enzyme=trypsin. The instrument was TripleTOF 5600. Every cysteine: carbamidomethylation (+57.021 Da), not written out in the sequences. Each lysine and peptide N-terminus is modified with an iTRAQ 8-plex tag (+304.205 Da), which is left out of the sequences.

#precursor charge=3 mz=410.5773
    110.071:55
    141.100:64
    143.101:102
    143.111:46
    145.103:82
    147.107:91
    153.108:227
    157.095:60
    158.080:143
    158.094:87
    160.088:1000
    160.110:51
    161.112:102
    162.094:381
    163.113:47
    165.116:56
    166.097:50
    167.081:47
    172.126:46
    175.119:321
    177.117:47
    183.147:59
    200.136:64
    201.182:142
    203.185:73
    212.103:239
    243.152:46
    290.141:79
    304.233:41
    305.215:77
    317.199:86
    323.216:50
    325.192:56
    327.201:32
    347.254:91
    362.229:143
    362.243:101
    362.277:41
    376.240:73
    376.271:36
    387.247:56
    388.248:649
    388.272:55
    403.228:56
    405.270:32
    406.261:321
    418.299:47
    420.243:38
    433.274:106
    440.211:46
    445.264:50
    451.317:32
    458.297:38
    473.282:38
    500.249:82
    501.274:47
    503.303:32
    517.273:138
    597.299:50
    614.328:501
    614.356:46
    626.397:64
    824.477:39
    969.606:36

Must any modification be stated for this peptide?
The answer is no.

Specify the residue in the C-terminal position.
Arginine, written R.

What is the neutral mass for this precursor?
The expression (m/z − 1.00728) × 3 evaluates to 1228.710 Da.

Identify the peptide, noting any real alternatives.
TPLPNIDR
Reliability: 99%
Not ruled out: none close

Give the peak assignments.
158.094 = y1-NH3 | 175.119 = y1 | 290.141 = y2 | 305.215 = tag ion | 403.228 = y3 | 406.261 = b1 | 500.249 = y4-NH3 | 517.273 = y4 | 597.299 = y5-NH3 | 614.328 = y5 | 824.477 = y7

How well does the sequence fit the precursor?
From the calculated m/z, 410.5767, an error of +1.5 ppm follows.

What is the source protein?
RNA-binding protein NOB1 (Nob1, Q8BW10), residues 163 to 170.

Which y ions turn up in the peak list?
y1, y2, y3, y4, y5 and y7.